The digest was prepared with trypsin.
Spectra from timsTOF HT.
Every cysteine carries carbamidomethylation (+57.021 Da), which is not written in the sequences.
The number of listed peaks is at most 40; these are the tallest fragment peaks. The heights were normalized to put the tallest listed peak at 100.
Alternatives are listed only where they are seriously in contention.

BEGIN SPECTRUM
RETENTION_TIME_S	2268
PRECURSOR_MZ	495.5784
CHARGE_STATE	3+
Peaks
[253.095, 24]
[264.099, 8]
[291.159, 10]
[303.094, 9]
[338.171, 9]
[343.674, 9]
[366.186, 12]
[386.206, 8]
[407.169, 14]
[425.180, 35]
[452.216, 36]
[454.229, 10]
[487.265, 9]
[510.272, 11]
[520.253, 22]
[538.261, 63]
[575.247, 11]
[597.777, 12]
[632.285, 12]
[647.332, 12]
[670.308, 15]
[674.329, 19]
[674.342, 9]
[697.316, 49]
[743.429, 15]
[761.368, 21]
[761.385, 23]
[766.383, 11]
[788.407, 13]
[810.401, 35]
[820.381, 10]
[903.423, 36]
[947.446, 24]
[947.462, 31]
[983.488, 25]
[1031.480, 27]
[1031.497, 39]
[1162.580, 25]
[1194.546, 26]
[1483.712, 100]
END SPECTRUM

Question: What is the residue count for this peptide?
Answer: The peptide has 13 residues.

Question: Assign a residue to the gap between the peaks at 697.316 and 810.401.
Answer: gap=113.085; residue=leucine or isoleucine (L/I); residue mass=113.084

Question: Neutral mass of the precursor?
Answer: (m/z − 1.00728) × 3 = 1483.713 Da.

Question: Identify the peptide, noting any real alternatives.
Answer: HDATLHIDQYSGK
ID confidence: very strong

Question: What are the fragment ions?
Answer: {"454.229": "y(4)", "697.316": "y(6) +DQ", "810.401": "y(7) +I", "947.462": "y(8) +H", "674.329": "y(12)^2", "253.095": "b(2) +HD", "425.180": "b(4) +AT", "538.261": "b(5) +L", "338.171": "b(6)^2 +H", "788.407": "b(7) +I", "903.423": "b(8) +D", "452.216": "b(8)^2", "1031.497": "b(9) +Q", "1194.546": "b(10) +Y", "597.777": "b(10)^2", "407.169": "b(4)-H2O", "520.253": "b(5)-H2O", "632.285": "b(11)-H2O^2"}

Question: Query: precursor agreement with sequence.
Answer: Taking 495.5758 as the calculated m/z, the error equals +5.3 ppm.